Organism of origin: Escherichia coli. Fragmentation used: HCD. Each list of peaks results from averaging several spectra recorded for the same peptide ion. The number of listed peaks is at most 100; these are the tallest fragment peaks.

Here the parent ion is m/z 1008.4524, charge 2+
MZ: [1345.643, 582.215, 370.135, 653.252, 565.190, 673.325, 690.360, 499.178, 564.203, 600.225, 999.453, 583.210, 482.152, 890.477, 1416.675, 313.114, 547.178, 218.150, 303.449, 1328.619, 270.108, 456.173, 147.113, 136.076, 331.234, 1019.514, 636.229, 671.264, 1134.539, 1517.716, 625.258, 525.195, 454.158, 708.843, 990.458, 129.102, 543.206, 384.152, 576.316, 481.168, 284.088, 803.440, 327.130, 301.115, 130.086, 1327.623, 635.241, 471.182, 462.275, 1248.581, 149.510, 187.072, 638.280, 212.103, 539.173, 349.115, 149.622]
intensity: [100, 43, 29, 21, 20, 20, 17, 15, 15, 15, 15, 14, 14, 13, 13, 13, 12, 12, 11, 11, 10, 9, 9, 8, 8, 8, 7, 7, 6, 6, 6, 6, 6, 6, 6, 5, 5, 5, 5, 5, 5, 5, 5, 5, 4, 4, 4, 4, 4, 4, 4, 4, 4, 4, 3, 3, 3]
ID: Q[Gln->pyro-Glu]SNGETAPNDESINNMLAK, probability 99%
Mods: cyclisation to pyroglutamate on Q1
Monoisotopic mass: 2014.8902 Da
Explained intensity: 78%
Backbone bonds with an ion: 16 of 18
Fragment matches: {"129.102": "y(1)-H2O", "130.086": "y(1)-NH3", "147.113": "y(1)", "187.072": "int GE", "212.103": "int PN", "218.150": "y(2)", "301.115": "int NGE", "313.114": "b(3)", "327.130": "int PND", "331.234": "y(3)", "370.135": "b(4)", "456.173": "int PNDE", "462.275": "y(4)", "471.182": "a(5)", "481.168": "b(5)-H2O", "482.152": "b(5)-NH3", "499.178": "b(5)", "543.206": "int PNDES", "576.316": "y(5)", "582.215": "b(6)-H2O", "583.210": "b(6)-H2O M+1", "600.225": "b(6)", "653.252": "b(7)-H2O", "671.264": "b(7)", "673.325": "y(12)++", "690.360": "y(6)", "708.843": "y(13)++", "803.440": "y(7)", "890.477": "y(8)", "999.453": "precursor-H2O++", "1019.514": "y(9)", "1134.539": "y(10)", "1248.581": "y(11)", "1327.623": "y(12)-H2O", "1328.619": "y(12)-NH3", "1345.643": "y(12)", "1416.675": "y(13)", "1517.716": "y(14)"}